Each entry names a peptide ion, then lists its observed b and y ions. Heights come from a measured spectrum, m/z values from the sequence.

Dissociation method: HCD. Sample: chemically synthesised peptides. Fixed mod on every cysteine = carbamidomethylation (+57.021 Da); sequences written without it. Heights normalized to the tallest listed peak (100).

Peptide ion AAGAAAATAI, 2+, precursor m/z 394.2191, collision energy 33
-----
132.102|100% y1
143.081|38% b2
200.103|37% b3
203.139|34% y2
271.140|46% b4
304.187|6% y3
342.177|53% b5
413.214|45% b6
484.251|12% b7
585.299|3% b8
-----

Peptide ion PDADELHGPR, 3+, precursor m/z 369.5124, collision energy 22
-----
175.119|2% y1
213.087|9% b2
233.630|24% y4²⁺
272.172|4% y2
284.124|3% b3
290.172|19% y5²⁺
329.193|40% y3
354.693|9% y6²⁺
389.672|9% b7²⁺
399.151|9% b4
412.206|10% y7²⁺
418.183|3% b8²⁺
447.725|40% y8²⁺
466.252|19% y4
505.239|100% y9²⁺
528.194|14% b5
579.336|4% y5
641.278|5% b6
708.379|3% y6
823.406|4% y7
-----

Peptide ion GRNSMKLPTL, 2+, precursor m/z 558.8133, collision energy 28
-----
132.102|10% y1
214.130|2% b2
233.150|15% y2
330.202|72% y3
394.216|7% b7²⁺
442.742|15% b8²⁺
443.286|7% y4
493.266|22% b9²⁺
530.303|3% y9²⁺
546.245|6% b5
674.340|19% b6
787.424|100% b7
884.477|7% b8
985.525|3% b9
-----

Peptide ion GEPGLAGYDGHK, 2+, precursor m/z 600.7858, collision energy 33
-----
147.113|8% y1
187.071|11% b2
284.124|11% b3
284.172|4% y2
341.146|4% b4
341.193|11% y3
430.717|2% y8²⁺
454.230|5% b5
456.220|12% y4
459.227|5% y9²⁺
507.754|100% y10²⁺
525.267|2% b6
582.288|3% b7
619.283|5% y5
676.305|27% y6
747.342|37% y7
860.426|9% y8
917.448|20% y9
1014.500|13% y10
-----

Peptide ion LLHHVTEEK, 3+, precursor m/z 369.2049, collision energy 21
-----
147.113|6% y1
227.175|6% b2
251.150|21% b4²⁺
253.626|1% y4²⁺
276.155|12% y2
300.684|6% b5²⁺
303.161|2% y5²⁺
351.208|2% b6²⁺
364.234|2% b3
371.690|12% y6²⁺
405.198|3% y3
415.730|3% b7²⁺
440.220|100% y7²⁺
480.251|4% b8²⁺
496.762|71% y8²⁺
501.293|7% b4
506.246|20% y4
600.362|2% b5
605.314|12% y5
701.409|2% b6
742.373|23% y6
-----

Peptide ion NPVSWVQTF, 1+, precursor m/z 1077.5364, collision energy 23
-----
166.086|1% y1
212.103|4% b2
311.171|13% b3
395.193|8% y3
398.203|12% b4
494.261|4% y4
584.283|27% b5
680.340|14% y5
683.351|100% b6
767.372|18% y6
811.410|49% b7
866.441|3% y7
912.457|48% b8
963.493|15% y8
-----

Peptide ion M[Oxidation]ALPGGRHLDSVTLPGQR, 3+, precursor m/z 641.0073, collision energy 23
-----
175.119|1% y1
219.080|13% b2
332.164|23% b3
418.713|1% b8²⁺
457.252|7% y4
475.255|2% b9²⁺
532.769|3% b10²⁺
570.336|2% y5
576.285|2% b11²⁺
611.831|1% y11²⁺
625.819|4% b12²⁺
671.383|7% y6
676.343|3% b13²⁺
699.361|1% b7
718.392|1% y13²⁺
732.885|2% b14²⁺
746.903|2% y14²⁺
795.429|100% y15²⁺
836.420|1% b8
851.971|9% y16²⁺
857.484|3% y8
887.490|5% y17²⁺
972.511|2% y9
-----

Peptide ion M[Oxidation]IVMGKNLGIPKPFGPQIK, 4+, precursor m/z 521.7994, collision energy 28
-----
147.113|13% y1
260.197|5% y2
261.127|17% b2
360.195|12% b3
393.729|29% y7²⁺
395.701|4% b7²⁺
470.282|4% y13³⁺
506.303|100% y9²⁺
531.987|16% y15³⁺
542.330|9% y5
562.845|4% y10²⁺
575.668|36% y16³⁺
591.356|43% y11²⁺
608.690|87% y17³⁺
646.385|8% y18³⁺
647.898|13% y12²⁺
676.352|8% b6
704.919|9% y13²⁺
786.451|43% y7
790.395|4% b7
797.477|16% y15²⁺
960.501|4% b9
1011.599|10% y9
-----

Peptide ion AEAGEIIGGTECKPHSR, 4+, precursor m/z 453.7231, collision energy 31
-----
175.119|6% y1
201.087|20% b2
262.151|6% y2
272.124|4% b3
305.148|1% y7³⁺
312.682|1% y5²⁺
329.146|4% b4
338.831|1% y8³⁺
357.838|1% y9³⁺
376.845|3% y10³⁺
392.698|10% y6²⁺
399.210|3% y3
414.540|2% y11³⁺
457.219|4% y7²⁺
458.188|14% b5
496.263|59% y4
507.743|7% y8²⁺
536.254|16% y9²⁺
564.764|100% y10²⁺
571.272|13% b6
621.306|28% y11²⁺
624.358|10% y5
677.848|4% y12²⁺
770.880|1% y14²⁺
784.388|15% y6
913.431|5% y7
1128.521|4% y10
-----

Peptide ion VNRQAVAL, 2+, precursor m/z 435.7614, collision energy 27
-----
132.102|36% y1
203.139|57% y2
214.119|1% b2
285.161|14% b5²⁺
302.207|2% y3
334.696|7% b6²⁺
370.214|7% b7²⁺
370.220|7% b3
498.278|4% b4
569.315|46% b5
657.404|5% y6
668.384|100% b6
739.421|56% b7
771.447|8% y7
-----